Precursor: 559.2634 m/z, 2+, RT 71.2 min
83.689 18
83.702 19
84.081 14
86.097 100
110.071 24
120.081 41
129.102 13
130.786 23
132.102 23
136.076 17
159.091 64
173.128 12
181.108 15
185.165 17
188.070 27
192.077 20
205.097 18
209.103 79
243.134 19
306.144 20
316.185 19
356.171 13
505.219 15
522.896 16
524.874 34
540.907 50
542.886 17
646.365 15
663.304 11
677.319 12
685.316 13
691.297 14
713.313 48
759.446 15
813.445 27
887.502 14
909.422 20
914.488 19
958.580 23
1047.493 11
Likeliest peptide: AHFGYHWSL
Posterior probability: 0.99
Molecular formula: C55H68N14O12 | Error: -1.7 ppm | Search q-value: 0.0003 | Protein: NADH dehydrogenase [ubiquinone] 1 alpha subcomplex subunit 1 (NDUFA1, O15239) | Neutral mass: 1116.512 Da | Residues the ladder does not order: A1-H2, G4-H6, W7-S8
What each peak is:
  86.097 immonium L/I
  110.071 immonium H
  120.081 immonium F
  132.102 y1
  136.076 immonium Y
  159.091 immonium W
  181.108 a2
  205.097 internal FG
  209.103 b2
  356.171 b3
  505.219 internal HFGY
  685.316 a6
  713.313 b6
  909.422 y7

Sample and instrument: Species sampled: Homo sapiens. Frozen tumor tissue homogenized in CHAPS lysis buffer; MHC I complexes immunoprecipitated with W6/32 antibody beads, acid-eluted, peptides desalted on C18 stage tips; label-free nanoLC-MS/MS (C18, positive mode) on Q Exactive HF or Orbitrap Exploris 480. The sample: material: lung tumor tissue; clinical group: non-small cell lung carcinoma; extract: MHC class I immunoprecipitation (W6/32), eluted peptides. Enzyme field: none; sample not digested.